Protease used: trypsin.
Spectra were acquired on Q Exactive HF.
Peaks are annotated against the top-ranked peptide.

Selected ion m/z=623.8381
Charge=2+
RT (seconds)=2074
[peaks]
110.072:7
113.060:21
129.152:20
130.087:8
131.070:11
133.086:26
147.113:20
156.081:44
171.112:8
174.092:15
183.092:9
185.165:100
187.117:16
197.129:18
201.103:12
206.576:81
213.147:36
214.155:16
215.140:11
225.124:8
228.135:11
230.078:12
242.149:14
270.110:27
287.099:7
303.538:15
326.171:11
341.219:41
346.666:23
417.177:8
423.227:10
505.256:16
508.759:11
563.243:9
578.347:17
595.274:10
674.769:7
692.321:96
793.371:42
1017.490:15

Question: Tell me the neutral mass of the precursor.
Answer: Evaluating 2 × (m/z − 1.00728) gives 1245.662 Da.

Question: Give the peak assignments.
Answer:
ion	m/z
y1	147.113
y3	423.227
y5	595.274
y6	692.321
y6²⁺	346.666
y7	793.371
b3	341.219
y1-NH3	130.087
y9-NH3	1017.490
y9-H2O²⁺	508.759
a2	185.165
int(IT-H2O)	197.129
int(QI-CO)	214.155
int(IT)	215.140
int(VQ)	228.135
int(QI)	242.149
int(PGD)	270.110
int(PGDF)	417.177

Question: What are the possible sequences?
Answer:
* LVQITPGDFEK, secure, 99%

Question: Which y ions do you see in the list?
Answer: y1, y3, y5, y6 and y7.